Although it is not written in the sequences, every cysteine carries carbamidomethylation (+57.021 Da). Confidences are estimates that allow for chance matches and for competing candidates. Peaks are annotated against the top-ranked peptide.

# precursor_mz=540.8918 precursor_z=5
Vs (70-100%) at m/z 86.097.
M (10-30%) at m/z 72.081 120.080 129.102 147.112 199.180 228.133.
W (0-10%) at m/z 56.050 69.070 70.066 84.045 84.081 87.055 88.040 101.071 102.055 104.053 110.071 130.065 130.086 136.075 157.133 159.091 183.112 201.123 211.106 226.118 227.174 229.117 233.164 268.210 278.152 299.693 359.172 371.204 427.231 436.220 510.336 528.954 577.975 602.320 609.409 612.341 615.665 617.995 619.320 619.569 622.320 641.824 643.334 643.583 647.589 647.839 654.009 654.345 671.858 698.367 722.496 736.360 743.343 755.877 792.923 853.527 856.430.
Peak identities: 147.112 y1 +K, 278.152 y2 +M, 436.220 y4 +SA, 622.320 y6 +SV, 736.360 y7 +N, 671.858 y12++, 792.923 y14++ +NK, 528.954 y14+++, 577.975 y15+++ +F, 615.665 y16+++ +L, 654.009 y17+++ +D, 227.174 b2 +LI, 371.204 b6++, 856.430 b7 +D, 617.995 b15+++, 129.102 y1-H2O, 130.086 y1-NH3, 199.180 a2, 201.123 internal DL-CO, 228.133 internal IN, 229.117 internal DL, 72.081 immonium V, 84.045 immonium E-H2O, 84.081 immonium K-NH3, 86.097 immonium L/I, 87.055 immonium N, 88.040 immonium D, 102.055 immonium E, 104.053 immonium M, 110.071 immonium H, 120.080 immonium F, 159.091 immonium W, 654.345 y17+++ iso1
Assignment: LIRGWDDLFNKVKEHINSVSAMK
Confidence in the match: 99%
Modified residues: none
Intensity explained: 71%
Cleavages seen: 12 of 22
From protein: Cytoplasmic dynein 1 heavy chain 1 (DYNC1H1, Q14204)
Protein's organism: Homo sapiens

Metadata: In terms of species, the sample is from Homo sapiens. Recorded for this sample: strain: U2OS; material: cells; extract: cytosolic fraction; method: SILAC labelling, Q Exactive. The sample was digested using trypsin. Fragmentation by HCD.